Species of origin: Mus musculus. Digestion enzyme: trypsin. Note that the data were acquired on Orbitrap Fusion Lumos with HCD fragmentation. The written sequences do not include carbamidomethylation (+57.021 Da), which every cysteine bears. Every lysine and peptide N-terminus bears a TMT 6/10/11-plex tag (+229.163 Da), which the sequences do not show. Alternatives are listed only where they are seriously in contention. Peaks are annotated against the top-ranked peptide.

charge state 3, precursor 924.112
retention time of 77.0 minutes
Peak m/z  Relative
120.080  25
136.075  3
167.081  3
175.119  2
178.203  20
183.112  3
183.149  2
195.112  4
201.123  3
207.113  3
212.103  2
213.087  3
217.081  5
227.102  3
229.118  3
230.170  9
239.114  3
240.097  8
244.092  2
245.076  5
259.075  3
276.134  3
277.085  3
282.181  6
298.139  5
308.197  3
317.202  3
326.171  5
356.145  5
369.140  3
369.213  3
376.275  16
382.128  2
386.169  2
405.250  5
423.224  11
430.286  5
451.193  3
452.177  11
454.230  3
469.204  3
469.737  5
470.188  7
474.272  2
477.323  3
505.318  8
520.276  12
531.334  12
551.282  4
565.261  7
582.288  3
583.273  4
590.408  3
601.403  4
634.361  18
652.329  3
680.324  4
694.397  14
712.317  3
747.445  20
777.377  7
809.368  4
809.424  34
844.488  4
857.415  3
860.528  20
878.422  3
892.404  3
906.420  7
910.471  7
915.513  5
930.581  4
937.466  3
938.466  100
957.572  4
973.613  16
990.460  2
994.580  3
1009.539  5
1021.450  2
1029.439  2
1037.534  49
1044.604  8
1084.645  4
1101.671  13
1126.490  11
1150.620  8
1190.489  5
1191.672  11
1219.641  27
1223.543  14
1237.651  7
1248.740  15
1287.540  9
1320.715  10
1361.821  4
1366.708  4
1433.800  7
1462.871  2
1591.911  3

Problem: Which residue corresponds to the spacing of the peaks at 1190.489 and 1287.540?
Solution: The residue matching the gap of 97.051 is proline (P), residue mass 97.053.

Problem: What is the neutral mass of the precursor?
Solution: Using (m/z − 1.00728) × 3, the mass is 2769.314 Da.

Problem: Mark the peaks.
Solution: y3+ = 382.128 | y10+ = 1190.489 | y11+ = 1287.540 | b1+ = 317.202 | b2+ = 430.286 | b3+ = 531.334 | b4+ = 694.397 | b5+ = 809.424 | b6+ = 938.466 | b7+ = 1037.534 | b8+ = 1150.620 | b9+ = 1237.651 | y2-H2O+ = 217.081 | y9-CH4SO+ = 1029.439 | y10-CH4SO+ = 1126.490 | y11-CH4SO+ = 1223.543 | b9-H2O+ = 1219.641 | b10-H2O+ = 1366.708 | a6+ = 910.471 | a7+ = 1009.539 | PPL internal = 308.197 | PLD internal = 326.171 | PPPL internal = 405.250 | PPLD internal = 423.224 | PLDQ internal = 454.230 | PPPLD internal = 520.276 | PPLDQ internal = 551.282 | PLDQE internal = 583.273 | PPLDQE internal = 680.324 | PLDQEE internal = 712.317 | imm(F) = 120.080 | imm(Y) = 136.075 | cleaved tag = 230.170

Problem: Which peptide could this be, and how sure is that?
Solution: {"SLTYDEVISFVPPPLDQEEM[Oxidation]ES": "99%"}

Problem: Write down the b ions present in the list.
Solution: b1, b2, b3, b4, b5, b6, b7, b8 and b9.